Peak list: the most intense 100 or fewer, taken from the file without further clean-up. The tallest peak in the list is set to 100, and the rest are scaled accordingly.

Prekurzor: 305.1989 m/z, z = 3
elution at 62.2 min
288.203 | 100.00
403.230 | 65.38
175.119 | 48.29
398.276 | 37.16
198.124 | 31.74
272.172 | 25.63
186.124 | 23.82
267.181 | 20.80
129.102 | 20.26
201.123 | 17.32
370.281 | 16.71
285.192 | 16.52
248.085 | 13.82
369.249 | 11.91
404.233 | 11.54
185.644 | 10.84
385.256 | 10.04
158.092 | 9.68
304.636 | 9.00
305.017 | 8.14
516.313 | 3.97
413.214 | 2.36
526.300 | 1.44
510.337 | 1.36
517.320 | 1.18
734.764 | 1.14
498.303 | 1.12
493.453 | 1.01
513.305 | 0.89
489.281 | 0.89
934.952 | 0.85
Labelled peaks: 175.12 y1; 288.20 y2; 403.23 y3; 516.31 y4; 186.12 b2; 285.19 b3; 398.28 b4; 158.09 y1-NH3; 498.30 y4-H2O; 267.18 b3-H2O; 370.28 a4; 404.23 y3 M+1; 517.32 y4 M+1
Candidate: GKVLIDIR (prob. 99%)
Mods: none
Molecular formula: C41H76N12O11
Intensity explained: 68%
Bond coverage: 6 of 7
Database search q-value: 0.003
Protein match: Activated RNA polymerase II transcriptional coactivator p15 (SUB1, P53999)
Organism: Homo sapiens
Order not fixed by the main ion series: G1-K2

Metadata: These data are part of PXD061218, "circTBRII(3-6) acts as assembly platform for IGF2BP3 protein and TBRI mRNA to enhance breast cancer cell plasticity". Sample organism: Homo sapiens. Experimental condition: strain: MDA-MB-231; material: cell lysate; extract: RNA pull-down with biotinylated antisense probe, on-bead tryptic digest. Digestion of the proteins employed trypsin. The mass spectrometer used was Orbitrap Exploris 480, with HCD as the fragmentation method.